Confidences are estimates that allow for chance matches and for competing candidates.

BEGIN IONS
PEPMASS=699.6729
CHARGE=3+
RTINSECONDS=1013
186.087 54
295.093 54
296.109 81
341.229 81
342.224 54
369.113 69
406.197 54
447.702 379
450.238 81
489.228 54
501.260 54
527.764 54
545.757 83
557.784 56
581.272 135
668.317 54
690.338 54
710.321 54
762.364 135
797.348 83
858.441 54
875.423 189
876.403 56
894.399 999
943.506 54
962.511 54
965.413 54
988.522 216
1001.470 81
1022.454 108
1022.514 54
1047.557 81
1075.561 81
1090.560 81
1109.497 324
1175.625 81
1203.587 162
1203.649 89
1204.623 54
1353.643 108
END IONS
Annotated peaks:
450.238,y4
581.272,y5 +M
710.321,y6 +E
797.348,y7 +S
894.399,y8 +P
447.702,y8^2
1022.454,y10 +GA
1109.497,y11 +S
186.087,b2 +GQ
762.364,b6
875.423,b7 +I
988.522,b8 +I
1075.561,b9 +S
876.403,y8-H2O
557.784,b10-H2O^2
1047.557,a9
406.197,YEI internal
Shortlist:
1) GQQRYEIISGAPSEMSTSR (near certain)
Modified residues: none
Error: +0.6 ppm
Intensity explained: 66%
Bonds covered: 10 of 18
Neutral mass: 2095.997 Da

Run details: Enzyme: trypsin. Instrument for these spectra: TripleTOF 6600+.